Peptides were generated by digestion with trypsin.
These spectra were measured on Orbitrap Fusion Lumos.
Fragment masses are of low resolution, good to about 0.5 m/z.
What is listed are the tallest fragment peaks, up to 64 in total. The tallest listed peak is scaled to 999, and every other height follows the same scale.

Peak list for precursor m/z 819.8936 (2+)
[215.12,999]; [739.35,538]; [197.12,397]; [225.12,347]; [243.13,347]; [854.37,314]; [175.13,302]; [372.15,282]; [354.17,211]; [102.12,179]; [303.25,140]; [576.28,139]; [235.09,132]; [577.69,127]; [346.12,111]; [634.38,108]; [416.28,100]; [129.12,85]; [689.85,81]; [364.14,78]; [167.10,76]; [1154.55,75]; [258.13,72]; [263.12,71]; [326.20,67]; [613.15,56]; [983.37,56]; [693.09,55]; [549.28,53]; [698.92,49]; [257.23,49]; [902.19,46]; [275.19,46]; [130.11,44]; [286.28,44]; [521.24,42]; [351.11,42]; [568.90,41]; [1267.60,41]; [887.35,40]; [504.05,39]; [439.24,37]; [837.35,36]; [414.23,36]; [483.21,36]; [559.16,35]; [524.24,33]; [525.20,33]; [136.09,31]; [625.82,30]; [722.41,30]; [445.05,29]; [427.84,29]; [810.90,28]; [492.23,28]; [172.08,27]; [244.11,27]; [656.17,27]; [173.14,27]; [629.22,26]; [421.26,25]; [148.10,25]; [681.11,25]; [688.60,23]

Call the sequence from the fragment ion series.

Precursor: m/z 819.8936; charge: 2+; neutral mass: 1637.773 Da.

y series, read from the C-terminus, beginning at water plus a proton (19.018):
y1 175.13: +156.11 = R
y2 303.25: +128.12 = K/Q
y3 416.28: +113.03 = L/I
y4 576.28: +160.00 = C(+57.02)
y5 739.35: +163.07 = Y
y6 854.37: +115.02 = D
y7 983.37: +129.00 = E
y9 1154.55: +171.18 = a gap that may be G + N (this step gives no order)
y10 1267.60: +113.05 = L/I
Last y ion to whole peptide (MH+): 371.18 = a gap that this step does not resolve

The b ladder begins at 1.007 (a proton) and is read from the N-terminus:
b2 243.13: +242.12 = a gap that may be E + L/I, or K/Q + N (this step gives no order)
b3 372.15: +129.02 = E
b? 656.17: +284.02 = a gap that may be F + H, or H + M(+15.99), or K/Q + R (this step gives no order)

Partial sequence: (242.12 Da)EL(171.18 Da)EDYC(cam)L(K/Q)R. Leu and Ile weigh the same, so both are written L.

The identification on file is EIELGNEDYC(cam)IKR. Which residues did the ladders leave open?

EI accounts for the 242.12 gap (calc. 242.127).
GN accounts for the 171.18 gap (calc. 171.064).
Total: 1637.772 Da calculated, 1637.773 Da from the precursor.

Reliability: very high, 99%
Peak assignments:
* 215.12 = a2
* 739.35 = y5
* 225.12 = b2-H2O
* 243.13 = b2
* 854.37 = y6
* 175.13 = y1
* 372.15 = b3
* 354.17 = b3-H2O
* 102.12 = a1
* 303.25 = y2
* 576.28 = y4
* 577.69 = y9²⁺
* 634.38 = y10²⁺
* 416.28 = y3
* 689.85 = y11-H2O²⁺
* 1154.55 = y9
* 983.37 = y7
* 549.28 = y8²⁺
* 698.92 = y11²⁺
* 1267.60 = y10
* 837.35 = y6-NH3
* 524.24 = b5-H2O
* 136.09 = imm(Y)
* 722.41 = y5-NH3
* 427.84 = y6²⁺
* 810.90 = prec-H2O²⁺
* 492.23 = y7²⁺
* 656.17 = b6